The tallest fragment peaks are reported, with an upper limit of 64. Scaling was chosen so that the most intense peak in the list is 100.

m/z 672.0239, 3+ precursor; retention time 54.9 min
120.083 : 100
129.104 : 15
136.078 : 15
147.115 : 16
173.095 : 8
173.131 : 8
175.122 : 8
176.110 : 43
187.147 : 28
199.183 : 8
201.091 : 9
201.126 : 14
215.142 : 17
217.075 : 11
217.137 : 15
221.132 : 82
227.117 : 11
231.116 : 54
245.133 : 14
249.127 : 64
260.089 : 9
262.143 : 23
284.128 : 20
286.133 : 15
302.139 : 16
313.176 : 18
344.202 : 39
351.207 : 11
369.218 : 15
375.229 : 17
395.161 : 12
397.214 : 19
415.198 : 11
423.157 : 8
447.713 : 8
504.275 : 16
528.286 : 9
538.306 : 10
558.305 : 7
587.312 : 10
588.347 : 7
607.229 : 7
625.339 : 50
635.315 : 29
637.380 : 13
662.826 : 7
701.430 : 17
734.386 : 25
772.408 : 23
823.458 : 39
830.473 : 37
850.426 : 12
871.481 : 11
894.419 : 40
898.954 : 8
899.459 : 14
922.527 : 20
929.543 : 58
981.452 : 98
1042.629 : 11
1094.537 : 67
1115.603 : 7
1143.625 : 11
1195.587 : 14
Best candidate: SKIEEPNTPFVFPLTSHA
Match confidence: very likely
Molecular formula: C93H140N22O28; Monoisotopic mass: 2013.0207 Da; Precursor error: +14.4 ppm; Matched intensity: 19%; Backbone bonds with an ion: 8 of 17; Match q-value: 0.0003; Neutral mass: 2013.050 Da; Residues the ladder does not order: S1-E5, P6-T8, P9-F10, T15-S16, H17-A18
Ions assigned: 227.117 y2 | 415.198 y4 | 528.286 y5 | 625.339 y6 | 313.176 y6^2 | 772.408 y7 | 871.481 y8 | 1115.603 y10 | 558.305 y10^2 | 587.312 b5 | 899.459 b8 | 120.083 Imm-F
Another precursor seems to contribute: FTLSC(+57.02)VMEIDK/2 at m/z 671.83, with 147.115 y1 | 249.127 b2 | 262.143 y2 | 375.229 y3 | 504.275 y4 | 635.315 y5 | 734.386 y6 | 894.419 y7 | 981.452 y8 | 1094.537 y9 | 1195.587 y10

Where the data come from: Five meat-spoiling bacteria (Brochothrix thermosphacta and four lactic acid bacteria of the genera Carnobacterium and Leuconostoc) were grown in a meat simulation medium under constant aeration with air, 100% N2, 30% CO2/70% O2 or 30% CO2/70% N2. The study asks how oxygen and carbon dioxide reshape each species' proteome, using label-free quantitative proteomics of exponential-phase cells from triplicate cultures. Experimental condition: material: bacterial cells; medium: meat simulation medium; time: exponential growth phase. The peptides come from proteins digested with trypsin. Note that the data were acquired on Q Exactive HF-X with HCD fragmentation.